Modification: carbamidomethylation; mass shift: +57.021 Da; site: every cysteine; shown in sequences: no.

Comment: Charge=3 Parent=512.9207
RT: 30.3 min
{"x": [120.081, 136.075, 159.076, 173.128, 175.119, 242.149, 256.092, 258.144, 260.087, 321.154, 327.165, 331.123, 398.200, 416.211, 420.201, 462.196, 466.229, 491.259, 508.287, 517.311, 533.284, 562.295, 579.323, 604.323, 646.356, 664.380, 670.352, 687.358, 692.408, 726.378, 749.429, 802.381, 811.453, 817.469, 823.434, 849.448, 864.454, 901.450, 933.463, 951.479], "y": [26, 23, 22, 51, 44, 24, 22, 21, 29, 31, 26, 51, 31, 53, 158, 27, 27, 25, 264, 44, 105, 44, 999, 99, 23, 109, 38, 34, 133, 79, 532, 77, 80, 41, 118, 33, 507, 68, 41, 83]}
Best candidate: SLGNVTVDM[Oxidation]AIGGMR [probable, 90%]
Modified residues: oxidation on M9
Formula: C62H109N19O22S2
Theoretical neutral mass: 1535.7436 Da
Precursor mass error: -2.2 ppm
Share of listed intensity explained: 15%
Cleavages seen: 5 of 14
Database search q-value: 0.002
Observed mass: 1535.740 Da
Stretches of unproven order: S1-G3, N4-M9, G12-M14
Labelled peaks: 173.13: a2, 175.12: y1, 258.14: b3, 420.20: y4, 533.28: y5, 604.32: y6, 687.36: y7-CH4SO, 802.38: y8-CH4SO, 901.45: y9-CH4SO

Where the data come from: Biological source: Polytomella sp. SAG 198.80. The sample: strain: SAG 198.80; material: cells; medium: HBP medium with butyrate (1 gC/L); time: exponential growth phase. Enzyme used for proteolysis: trypsin. Tandem mass spectra were obtained on Q Exactive HF.